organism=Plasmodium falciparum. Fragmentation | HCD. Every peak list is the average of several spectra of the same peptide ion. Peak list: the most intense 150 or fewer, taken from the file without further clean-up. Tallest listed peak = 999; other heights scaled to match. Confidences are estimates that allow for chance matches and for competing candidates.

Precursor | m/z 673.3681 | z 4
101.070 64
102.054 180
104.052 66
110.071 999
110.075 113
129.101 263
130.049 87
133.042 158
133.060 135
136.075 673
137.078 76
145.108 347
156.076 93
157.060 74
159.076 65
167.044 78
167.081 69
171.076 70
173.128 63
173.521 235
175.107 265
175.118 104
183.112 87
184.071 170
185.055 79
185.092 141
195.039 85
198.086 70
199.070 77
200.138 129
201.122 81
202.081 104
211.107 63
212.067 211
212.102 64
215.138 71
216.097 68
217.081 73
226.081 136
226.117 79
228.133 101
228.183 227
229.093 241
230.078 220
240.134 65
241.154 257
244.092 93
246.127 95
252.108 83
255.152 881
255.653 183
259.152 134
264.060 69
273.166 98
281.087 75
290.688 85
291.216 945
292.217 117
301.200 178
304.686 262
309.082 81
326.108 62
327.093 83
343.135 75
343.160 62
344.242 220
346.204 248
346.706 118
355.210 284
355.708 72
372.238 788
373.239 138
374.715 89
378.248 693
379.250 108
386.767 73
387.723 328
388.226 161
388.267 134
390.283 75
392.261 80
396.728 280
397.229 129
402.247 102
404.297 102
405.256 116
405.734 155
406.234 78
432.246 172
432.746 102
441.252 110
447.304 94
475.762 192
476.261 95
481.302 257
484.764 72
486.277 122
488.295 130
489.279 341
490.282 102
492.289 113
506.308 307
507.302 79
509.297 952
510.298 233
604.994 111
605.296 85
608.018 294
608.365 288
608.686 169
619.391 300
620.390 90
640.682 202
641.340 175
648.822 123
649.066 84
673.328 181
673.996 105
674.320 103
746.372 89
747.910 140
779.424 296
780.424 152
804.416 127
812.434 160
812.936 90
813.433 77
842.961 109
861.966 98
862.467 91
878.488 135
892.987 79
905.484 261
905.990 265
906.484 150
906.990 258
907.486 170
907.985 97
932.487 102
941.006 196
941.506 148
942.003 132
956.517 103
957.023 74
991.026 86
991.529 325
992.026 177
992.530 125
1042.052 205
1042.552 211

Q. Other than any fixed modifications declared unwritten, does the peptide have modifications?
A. Yes, modified as follows: an iTRAQ 4-plex tag on the N-terminus, an iTRAQ 4-plex tag on K12, carbamidomethylation on C17 and an iTRAQ 4-plex tag on K21.

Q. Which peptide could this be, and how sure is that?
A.
1) (itraq4)-AGVHVTTASVEK(itraq4)SEQVC(cam)LQSK(itraq4): near certain, 99%

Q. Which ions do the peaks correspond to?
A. Imm-Q (101.070), Imm-E (102.054), Imm-H (110.071), Imm-C(cam) (133.042), intact tag (145.108), int. AS (159.076), int. VT-CO (173.128), int. VT-H2O (183.112), int. QS-H2O (198.086), int. SE-H2O (199.070), int. QV-CO (200.138), int. VT (201.122), int. QS (216.097), int. SE (217.081), int. QV (228.133), b4 2+ (255.152), b4 2+ iso1 (255.653), b2 (273.166), y1 (291.216), y1 iso1 (292.217), b5 2+ (304.686), a3 (344.242), b6-H2O 2+ (346.204), b6-H2O 2+ iso1 (346.706), b6 2+ (355.210), b6 2+ iso1 (355.708), b3 (372.238), b3 iso1 (373.239), y2 (378.248), y2 iso1 (379.250), b7-H2O 2+ (396.728), b7-H2O 2+ iso1 (397.229), int. EK(itraq4) (402.247), b7 2+ (405.734), b7 2+ iso1 (406.234), b8-H2O 2+ (432.246), b8-H2O 2+ iso1 (432.746), b8 2+ (441.252), b9-H2O 2+ (475.762), b9-H2O 2+ iso1 (476.261), a4 (481.302), b9 2+ (484.764), y3-H2O (488.295), y3-NH3 (489.279), y3-NH3 iso1 (490.282), y3 (506.308), b4 (509.297), b4 iso1 (510.298), b15 3+ (604.994), b5 (608.365), y4 (619.391), y4 iso1 (620.390), y10 2+ (747.910), y5 (779.424), y5 iso1 (780.424), y11 2+ (812.434), y11 2+ iso1 (812.936), y11 2+ iso2 (813.433), b14 2+ (842.961), y12 2+ (861.966), y12 2+ iso1 (862.467), y6 (878.488), y13 2+ (905.484), y13 2+ iso1 (905.990), y13 2+ iso2 (906.484), y13 2+ iso3 (906.990), y14-NH3 2+ (932.487), y14 2+ (941.006), y14 2+ iso1 (941.506), y14 2+ iso2 (942.003), b16 2+ (956.517), b16 2+ iso1 (957.023), y15 2+ (991.529), y15 2+ iso1 (992.026), y15 2+ iso2 (992.530), y16 2+ (1042.052), y16 2+ iso1 (1042.552)

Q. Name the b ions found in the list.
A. b2, b3, b4, b5, b6, b7, b8, b9, b14, b15 and b16.

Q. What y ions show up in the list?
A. y1, y2, y3, y4, y5, y6, y10, y11, y12, y13, y14, y15 and y16.